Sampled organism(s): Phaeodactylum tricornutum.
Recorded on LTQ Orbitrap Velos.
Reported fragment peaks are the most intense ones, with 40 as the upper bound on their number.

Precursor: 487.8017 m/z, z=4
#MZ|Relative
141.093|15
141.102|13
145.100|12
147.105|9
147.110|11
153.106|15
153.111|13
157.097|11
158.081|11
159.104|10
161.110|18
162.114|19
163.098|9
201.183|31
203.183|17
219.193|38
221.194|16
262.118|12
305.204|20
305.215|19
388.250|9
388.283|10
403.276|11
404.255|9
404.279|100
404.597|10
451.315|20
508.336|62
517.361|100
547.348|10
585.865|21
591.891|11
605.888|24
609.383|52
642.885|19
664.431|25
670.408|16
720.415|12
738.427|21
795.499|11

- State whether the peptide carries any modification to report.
  Yes: an iTRAQ 8-plex tag on the N-terminus, an iTRAQ 8-plex tag on K5 and an iTRAQ 8-plex tag on K9.

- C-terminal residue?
  Lysine (K)

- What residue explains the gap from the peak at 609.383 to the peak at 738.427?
  Spacing 129.044 -> glutamate (E), residue mass 129.043.

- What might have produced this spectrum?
  (+304.21)-VLFNK(+304.21)ETGK(+304.21)
Match probability: 99%

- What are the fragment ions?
  262.118: int(FN)
305.215: intact tag
404.279: b1
451.315: y1
508.336: y2
517.361: b2
547.348: int(NK(+304.21))
585.865: y5²⁺
605.888: b5²⁺
609.383: y3
642.885: y6²⁺
664.431: b3
670.408: b6²⁺
720.415: y4-H2O
738.427: y4